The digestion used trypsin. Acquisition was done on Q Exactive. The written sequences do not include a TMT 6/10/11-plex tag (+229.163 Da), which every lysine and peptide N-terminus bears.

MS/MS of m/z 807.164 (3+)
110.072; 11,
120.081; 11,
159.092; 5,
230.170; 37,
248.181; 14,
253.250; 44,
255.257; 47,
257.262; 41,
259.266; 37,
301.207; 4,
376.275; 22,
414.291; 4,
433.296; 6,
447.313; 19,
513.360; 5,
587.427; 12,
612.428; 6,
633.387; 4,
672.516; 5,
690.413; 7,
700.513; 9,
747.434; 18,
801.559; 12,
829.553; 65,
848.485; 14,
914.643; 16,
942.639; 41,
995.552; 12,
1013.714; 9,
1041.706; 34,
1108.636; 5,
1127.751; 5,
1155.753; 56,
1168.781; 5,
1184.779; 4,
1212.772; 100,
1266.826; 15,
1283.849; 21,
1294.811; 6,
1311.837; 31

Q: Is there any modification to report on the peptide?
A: Negative.

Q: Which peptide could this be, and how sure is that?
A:
  KLELVNGVLFTGGWAK (prob. 0.99)

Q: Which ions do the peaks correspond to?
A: 1212.77 is b7, 829.55 is b3, 1155.75 is b6, 942.64 is b4, 230.17 is whole tag, 1041.71 is b5, 1311.84 is b8, 376.28 is y1, 1283.85 is a8, 447.31 is y2, 747.43 is y5, 914.64 is a4, 848.49 is y6, 995.55 is y7, 587.43 is b1, 801.56 is a3, 120.08 is imm. F, 1013.71 is a5, 700.51 is b2, 690.41 is y4, 1294.81 is b8-NH3, 159.09 is imm. W, 1108.64 is y8, 672.52 is a2, 1127.75 is a6, 1184.78 is a7, 633.39 is y3

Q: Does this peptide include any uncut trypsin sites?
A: Missed after K1; count 1.

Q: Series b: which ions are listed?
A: b1, b2, b3, b4, b5, b6, b7 and b8.

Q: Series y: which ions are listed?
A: y1, y2, y3, y4, y5, y6, y7 and y8.

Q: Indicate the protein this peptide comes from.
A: folate gamma-glutamyl hydrolase (KIW84_056597, A0A9D4X0Z7, Pisum sativum), residues 103 to 118.